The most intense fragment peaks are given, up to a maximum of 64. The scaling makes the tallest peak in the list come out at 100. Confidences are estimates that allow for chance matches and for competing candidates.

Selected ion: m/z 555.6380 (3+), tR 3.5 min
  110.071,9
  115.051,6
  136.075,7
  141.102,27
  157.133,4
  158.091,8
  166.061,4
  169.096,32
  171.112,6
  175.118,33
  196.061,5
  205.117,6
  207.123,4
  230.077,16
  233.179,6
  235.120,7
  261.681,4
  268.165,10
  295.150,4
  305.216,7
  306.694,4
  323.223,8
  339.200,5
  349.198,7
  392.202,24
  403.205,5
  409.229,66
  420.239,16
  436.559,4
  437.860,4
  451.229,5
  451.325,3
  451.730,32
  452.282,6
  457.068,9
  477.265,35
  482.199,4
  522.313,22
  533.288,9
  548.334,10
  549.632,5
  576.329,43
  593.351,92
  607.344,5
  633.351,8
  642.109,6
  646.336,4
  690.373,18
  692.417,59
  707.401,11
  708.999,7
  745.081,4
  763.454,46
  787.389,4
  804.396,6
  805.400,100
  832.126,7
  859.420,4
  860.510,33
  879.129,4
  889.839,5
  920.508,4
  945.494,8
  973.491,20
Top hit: [TMTpro]-DGVGGDPAVALPHR 99%
Mods: a TMTpro tag on the N-terminus | Precursor mass error: -2.7 ppm | Intensity explained: 80% | Cleavages seen: 12 of 13 | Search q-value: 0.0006 | From protein: Protein ERGIC-53 (LMAN1, P49257) | Protein positions: 31-44 | Taxon: Homo sapiens
Ions assigned: 110.071 is immonium H | 115.051 is int(GG) | 141.102 is int(PA-CO) | 158.091 is y1-NH3+ | 169.096 is int(PA) | 171.112 is int(AV) | 175.118 is y1+ | 205.117 is y3++ | 207.123 is int(PH-CO) | 230.077 is int(GGD) | 235.120 is int(PH) | 268.165 is int(PAV) | 295.150 is y2-NH3+ | 305.216 is tag ion | 339.200 is int(PAVA) | 392.202 is y3-NH3+ | 409.229 is y3+ | 420.239 is b1+ | 477.265 is b2+ | 522.313 is y4+ | 548.334 is a3+ | 549.632 is prec-H2O+++ | 576.329 is b3+ | 593.351 is y5+ | 633.351 is b4+ | 690.373 is b5+ | 692.417 is y6+ | 763.454 is y7+ | 787.389 is b6-H2O+ | 805.400 is b6+ | 860.510 is y8+ | 945.494 is a8+ | 973.491 is b8+

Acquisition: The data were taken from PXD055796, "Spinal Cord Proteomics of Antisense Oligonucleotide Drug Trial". In terms of species, the sample is from Homo sapiens. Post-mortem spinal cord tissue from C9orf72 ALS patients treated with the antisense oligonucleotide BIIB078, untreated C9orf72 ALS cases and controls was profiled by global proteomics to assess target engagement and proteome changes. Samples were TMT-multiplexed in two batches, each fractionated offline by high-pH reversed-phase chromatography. Protease: trypsin. Fragmentation: HCD; instrument: Orbitrap Astral.